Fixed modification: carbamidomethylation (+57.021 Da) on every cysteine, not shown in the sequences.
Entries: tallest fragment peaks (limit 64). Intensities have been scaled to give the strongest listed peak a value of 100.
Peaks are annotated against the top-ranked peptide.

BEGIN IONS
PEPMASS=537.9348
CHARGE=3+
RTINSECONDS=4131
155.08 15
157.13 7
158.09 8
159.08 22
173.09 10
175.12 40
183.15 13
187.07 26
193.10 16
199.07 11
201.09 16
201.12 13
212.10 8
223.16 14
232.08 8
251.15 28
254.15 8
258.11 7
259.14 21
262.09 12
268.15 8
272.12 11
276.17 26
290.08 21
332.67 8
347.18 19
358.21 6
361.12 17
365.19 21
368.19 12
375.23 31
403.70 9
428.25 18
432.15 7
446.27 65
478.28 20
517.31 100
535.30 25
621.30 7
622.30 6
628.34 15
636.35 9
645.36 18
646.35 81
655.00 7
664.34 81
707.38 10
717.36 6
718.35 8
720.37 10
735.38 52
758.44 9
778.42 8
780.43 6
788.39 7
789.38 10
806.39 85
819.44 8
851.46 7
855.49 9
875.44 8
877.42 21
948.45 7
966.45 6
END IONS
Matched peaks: 175.12 -> y1+ +R, 276.17 -> y2+ +T, 375.23 -> y3+ +V, 446.27 -> y4+ +A, 517.31 -> y5+ +A, 646.35 -> y6+ +E, 806.39 -> y7+ +C, 877.42 -> y8+ +A, 948.45 -> y9+ +A, 251.15 -> b2+ +HL, 365.19 -> b3+ +N, 478.28 -> b4+ +L, 535.30 -> b5+ +G, 268.15 -> b5++, 664.34 -> b6+ +E, 332.67 -> b6++, 735.38 -> b7+ +A, 368.19 -> b7++, 966.45 -> b9+ +AC, 158.09 -> y1-NH3+, 259.14 -> y2-NH3+, 358.21 -> y3-NH3+, 628.34 -> y6-H2O+, 347.18 -> b3-H2O+, 717.36 -> b7-H2O+, 718.35 -> b7-NH3+, 789.38 -> b8-NH3+, 223.16 -> a2+, 636.35 -> a6+, 707.38 -> a7+, 159.08 -> GE-CO internal, 173.09 -> EA-CO internal, 187.07 -> GE internal, 201.09 -> EA internal, 201.12 -> VT internal, 232.08 -> AC internal, 258.11 -> GEA internal, 262.09 -> CE-CO internal, 272.12 -> EAA internal, 290.08 -> CE internal, 361.12 -> ACE internal, 432.15 -> EAAC internal
Ranking:
1. HLNLGEAACEAAVTR	99%
Modifications: only the fixed ones
Chemical formula: C66H110N22O23S
Calculated mass: 1610.7835 Da
Mass error: -0.6 ppm
Cleavages seen: 13 of 14
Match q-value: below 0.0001
Source protein: Dihydrofolate synthase/folylpolyglutamate synthase (folC, Q5LLV3)
Residues: 267-281
Order not fixed by the main ion series: H1-L2

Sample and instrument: Species in the dataset: Alteromonas macleodii and Ruegeria pomeroyi DSS-3. Two copiotrophic marine bacteria, Ruegeria pomeroyi DSS-3 and Alteromonas macleodii MIT1002, were grown in batch culture on glucose, acetate, or both at equal carbon equivalents. Growth, uptake, respiration and gene and protein expression were followed through the growth cycle to understand determinants of bacterial growth and carbon use efficiency. Proteomes of biological triplicates were measured by label-free LC-MS/MS. Conditions of this sample: strain: DSS-3; material: cells; medium: glucose + acetate. Protein cleavage by trypsin. The instrument was Orbitrap Fusion.